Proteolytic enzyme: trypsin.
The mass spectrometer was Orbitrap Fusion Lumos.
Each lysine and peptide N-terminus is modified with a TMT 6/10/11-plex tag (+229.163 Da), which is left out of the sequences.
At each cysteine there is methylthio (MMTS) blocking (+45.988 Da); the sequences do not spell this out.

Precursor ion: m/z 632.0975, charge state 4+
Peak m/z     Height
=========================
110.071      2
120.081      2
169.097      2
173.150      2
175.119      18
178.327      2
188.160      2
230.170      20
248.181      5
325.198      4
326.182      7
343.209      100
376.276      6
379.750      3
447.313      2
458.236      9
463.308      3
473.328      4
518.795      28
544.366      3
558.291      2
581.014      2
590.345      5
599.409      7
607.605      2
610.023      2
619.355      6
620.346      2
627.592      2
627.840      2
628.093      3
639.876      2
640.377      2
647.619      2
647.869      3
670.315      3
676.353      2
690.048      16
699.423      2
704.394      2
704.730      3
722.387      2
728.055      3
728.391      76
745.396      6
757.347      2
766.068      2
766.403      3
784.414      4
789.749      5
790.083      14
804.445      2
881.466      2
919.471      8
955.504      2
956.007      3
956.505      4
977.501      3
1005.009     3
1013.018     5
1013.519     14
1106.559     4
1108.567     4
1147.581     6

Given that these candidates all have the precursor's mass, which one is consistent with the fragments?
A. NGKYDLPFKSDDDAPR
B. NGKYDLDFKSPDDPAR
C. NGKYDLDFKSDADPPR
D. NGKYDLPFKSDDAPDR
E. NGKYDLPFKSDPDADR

The answer is B. How many b and y ions match? 10 for A, 14 for B, 10 for C, 8 for D and 7 for E.

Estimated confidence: near certain
Identified fragments: 120.08 -> imm F; 169.10 -> PA internal; 175.12 -> y1+; 230.17 -> whole tag; 325.20 -> y3-H2O+; 326.18 -> y3-NH3+; 343.21 -> y3+; 379.75 -> b3++; 458.24 -> y4+; 518.80 -> b5++; 590.35 -> b9+++; 619.36 -> b10+++; 627.59 -> precursor-H2O++++; 627.84 -> precursor-NH3++++; 628.09 -> precursor-NH3++++ isotope; 670.32 -> y6+; 690.05 -> b12+++; 728.06 -> y15+++; 728.39 -> b13+++; 745.40 -> y11++; 757.35 -> y7+; 784.41 -> b15+++